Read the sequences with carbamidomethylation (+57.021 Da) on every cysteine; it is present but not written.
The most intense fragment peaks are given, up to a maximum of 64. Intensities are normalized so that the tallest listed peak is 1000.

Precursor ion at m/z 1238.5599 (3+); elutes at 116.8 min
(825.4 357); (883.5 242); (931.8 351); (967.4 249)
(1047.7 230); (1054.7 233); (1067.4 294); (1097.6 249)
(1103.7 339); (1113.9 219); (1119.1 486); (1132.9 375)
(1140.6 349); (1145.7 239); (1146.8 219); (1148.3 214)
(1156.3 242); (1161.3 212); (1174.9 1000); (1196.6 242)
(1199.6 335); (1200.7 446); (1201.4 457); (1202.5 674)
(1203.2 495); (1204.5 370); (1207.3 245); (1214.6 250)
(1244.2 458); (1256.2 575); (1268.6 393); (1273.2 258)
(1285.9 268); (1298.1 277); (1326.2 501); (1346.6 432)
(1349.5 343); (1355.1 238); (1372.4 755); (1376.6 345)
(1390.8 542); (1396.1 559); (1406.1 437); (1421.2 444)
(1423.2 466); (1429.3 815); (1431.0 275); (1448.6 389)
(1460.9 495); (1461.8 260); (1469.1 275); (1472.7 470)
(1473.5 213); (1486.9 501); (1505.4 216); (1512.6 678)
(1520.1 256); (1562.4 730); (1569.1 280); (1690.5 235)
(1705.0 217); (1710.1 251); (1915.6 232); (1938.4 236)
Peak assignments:
| m/z | ion |
|---|---|
| 1346.6 | y11 |
| 1174.9 | y21^2 |
| 1376.6 | y25^2 |
| 1472.7 | b28^2 |
| 1705.0 | b32^2 |
| 1268.6 | b25-H2O^2 |
Shortlist: {"FMLN(+0.98)GALTIGTMDGANVEMAEEAGEENFFIFGMR": 0.35, "FMLNGALTIGTMDGAN(+0.98)VEMAEEAGEENFFIFGMR": 0.15}
Precursor neutral mass: 3712.658 Da

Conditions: Proteins were subjected to digestion with trypsin. Frag. method: CID. Fragments were measured at unit resolution, so match them within 0.5 m/z.